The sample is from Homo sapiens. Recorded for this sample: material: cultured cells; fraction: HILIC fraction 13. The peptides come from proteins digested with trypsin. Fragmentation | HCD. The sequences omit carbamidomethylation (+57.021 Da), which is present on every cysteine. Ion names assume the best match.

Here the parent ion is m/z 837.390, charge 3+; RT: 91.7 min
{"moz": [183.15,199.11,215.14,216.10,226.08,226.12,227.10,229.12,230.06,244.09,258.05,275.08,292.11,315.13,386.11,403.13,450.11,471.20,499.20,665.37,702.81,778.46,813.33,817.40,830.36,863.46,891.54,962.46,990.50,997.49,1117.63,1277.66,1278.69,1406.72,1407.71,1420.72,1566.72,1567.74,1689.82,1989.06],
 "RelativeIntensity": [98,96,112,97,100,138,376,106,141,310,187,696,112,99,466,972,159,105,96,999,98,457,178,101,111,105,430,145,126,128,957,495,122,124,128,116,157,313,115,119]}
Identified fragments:
665.37  y6
778.46  y7
891.54  y8
1117.63  y10
1277.66  y11
1566.72  y13
962.46  y16^2
275.08  b2
403.13  b3
258.05  b2-NH3
386.11  b3-NH3
199.11  PE-CO internal
216.10  GSA internal
227.10  PE internal
450.11  CEC internal
First choice: CNQIAN(deam)ELCECPELLGSAFRK
Confidence: 75%
Other candidates: CNQIANELCECPELLGSAFRK as its M+1 isotope, probability 25%
Protein: Glutamate--cysteine ligase catalytic subunit (GCLC, P48506); Position in protein: 605-625